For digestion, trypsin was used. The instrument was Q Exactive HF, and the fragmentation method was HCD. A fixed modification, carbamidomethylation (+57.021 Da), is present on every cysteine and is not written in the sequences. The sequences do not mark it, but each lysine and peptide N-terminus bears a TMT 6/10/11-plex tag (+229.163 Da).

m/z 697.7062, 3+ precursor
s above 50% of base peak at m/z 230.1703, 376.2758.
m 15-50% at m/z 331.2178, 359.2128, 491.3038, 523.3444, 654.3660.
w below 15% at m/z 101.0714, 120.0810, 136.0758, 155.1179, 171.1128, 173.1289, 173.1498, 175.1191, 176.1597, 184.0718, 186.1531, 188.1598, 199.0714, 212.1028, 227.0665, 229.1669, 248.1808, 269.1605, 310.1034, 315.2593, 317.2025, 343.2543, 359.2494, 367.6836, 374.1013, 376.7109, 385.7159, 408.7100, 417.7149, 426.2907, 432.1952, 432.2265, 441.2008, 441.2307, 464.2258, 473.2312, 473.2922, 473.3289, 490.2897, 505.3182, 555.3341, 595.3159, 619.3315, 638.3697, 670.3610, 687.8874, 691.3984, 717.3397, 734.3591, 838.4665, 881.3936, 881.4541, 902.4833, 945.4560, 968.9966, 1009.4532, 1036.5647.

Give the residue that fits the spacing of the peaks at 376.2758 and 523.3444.
Between the peaks lies a gap of 147.0686, matching phenylalanine (F), for which the residue mass is 147.0684.

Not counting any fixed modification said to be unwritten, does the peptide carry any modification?
The answer is no.

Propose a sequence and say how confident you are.
  EWGDKDTYDFK: 99%

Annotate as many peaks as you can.
immonium F at 120.0810, immonium Y at 136.0758, whole tag at 230.1703, a1 at 331.2178, b1 at 359.2128, y1-NH3 at 359.2494, y1 at 376.2758, y2 at 523.3444, b6++ at 595.3159, y3 at 638.3697, y7++ at 687.8874, b4 at 717.3397, y5 at 902.4833

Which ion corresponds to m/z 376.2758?
Peak m/z 376.2758 -> y1: the last residue (K), charge 1+.

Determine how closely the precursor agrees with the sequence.
Against the calculated m/z of 697.7049, the error is +1.8 ppm.

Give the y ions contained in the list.
y1, y2, y3, y5 and y7.

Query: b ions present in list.
b1, b4 and b6.